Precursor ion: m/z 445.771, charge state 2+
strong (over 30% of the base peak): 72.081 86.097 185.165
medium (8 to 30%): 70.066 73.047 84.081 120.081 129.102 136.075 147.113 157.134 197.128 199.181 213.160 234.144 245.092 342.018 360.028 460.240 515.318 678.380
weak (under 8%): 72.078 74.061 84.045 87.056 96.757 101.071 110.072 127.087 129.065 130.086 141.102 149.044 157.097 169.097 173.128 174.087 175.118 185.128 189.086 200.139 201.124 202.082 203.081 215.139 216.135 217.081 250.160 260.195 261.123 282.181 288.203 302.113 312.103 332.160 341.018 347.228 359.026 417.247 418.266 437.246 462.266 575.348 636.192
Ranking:
  VLYPALSK: 99%
Chemical formula: C43H71N9O11 | Calculated mass: 889.5273 Da | Intensity explained: 69% | Bonds covered: 6 of 7 | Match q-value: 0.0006 | Protein: AB hydrolase-1 domain-containing protein (TRIADDRAFT_64238, B3S705) | Protein positions: 503-510 | Measured neutral mass: 889.527 Da | Order not fixed by the main ion series: V1-L2
Fragment assignments: 86.097 [imm. L/I] | 72.081 [imm. V] | 185.165 [a2] | 129.102 [y1-H2O] | 136.075 [imm. Y] | 515.318 [y5] | 213.160 [b2] | 70.066 [imm. P] | 84.081 [imm. K-NH3] | 678.380 [y6] | 234.144 [y2] | 157.134 [int(AL-CO)] | 147.113 [y1] | 169.097 [int(PA)] | 130.086 [y1-NH3] | 185.128 [int(AL)] | 347.228 [y3] | 201.124 [y4-NH3^2+] | 282.181 [int(PAL)] | 332.160 [int(YPA)] | 418.266 [y4] | 261.123 [int(YP)] | 141.102 [int(PA-CO)] | 216.135 [y2-H2O]

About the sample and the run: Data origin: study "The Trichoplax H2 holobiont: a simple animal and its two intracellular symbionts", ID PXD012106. The sample derives from Trichoplax sp. H2. Metaproteomics of whole Trichoplax H2 animals hosting two intracellular bacterial symbionts. Pooled samples of 10 or 30 individuals were analysed to characterise symbiont physiology. No experimental contrast between conditions is designed. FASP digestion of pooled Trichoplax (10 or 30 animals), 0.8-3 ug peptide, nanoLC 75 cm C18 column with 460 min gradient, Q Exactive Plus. Recorded for this sample: material: whole animals. Protease used: trypsin. Which fragmentation method? HCD.